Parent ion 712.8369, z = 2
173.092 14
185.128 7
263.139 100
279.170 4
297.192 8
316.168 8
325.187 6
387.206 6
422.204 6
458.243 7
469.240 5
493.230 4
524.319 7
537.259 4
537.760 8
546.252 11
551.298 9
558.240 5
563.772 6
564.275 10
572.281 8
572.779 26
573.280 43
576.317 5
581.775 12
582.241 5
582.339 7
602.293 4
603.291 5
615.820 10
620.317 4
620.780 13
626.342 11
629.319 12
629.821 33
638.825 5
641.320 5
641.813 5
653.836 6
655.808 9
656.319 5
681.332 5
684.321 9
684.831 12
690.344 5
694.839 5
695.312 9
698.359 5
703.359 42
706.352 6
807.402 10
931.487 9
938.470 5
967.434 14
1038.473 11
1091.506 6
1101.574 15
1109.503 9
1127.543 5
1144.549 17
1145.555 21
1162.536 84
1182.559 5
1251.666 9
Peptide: ALMAAC[+57.0215]TSREAPF
Probability: 0.99
Runners-up: none in contention
Modified residues: carbamidomethylation on C6
Mass error: +0.3 ppm
Bond coverage: 8 of 12
Precursor neutral mass: 1423.659 Da
Order taken from the database: A1-L2, S8-E10, P12-F13
Fragment ions:
b2 185.128
y2 263.139
b3 316.168
b4 387.206
b5 458.243
b10++ 546.252
b11++ 581.775
y5-NH3 602.293
y11++ 620.780
y6 706.352
y7 807.402
y8 967.434
y9 1038.473
b10 1091.506
y10 1109.503
b11 1162.536

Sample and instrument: Conditions of this sample: run type: standard. The experiment used HCD for fragmentation. The sample consists of synthetic peptides.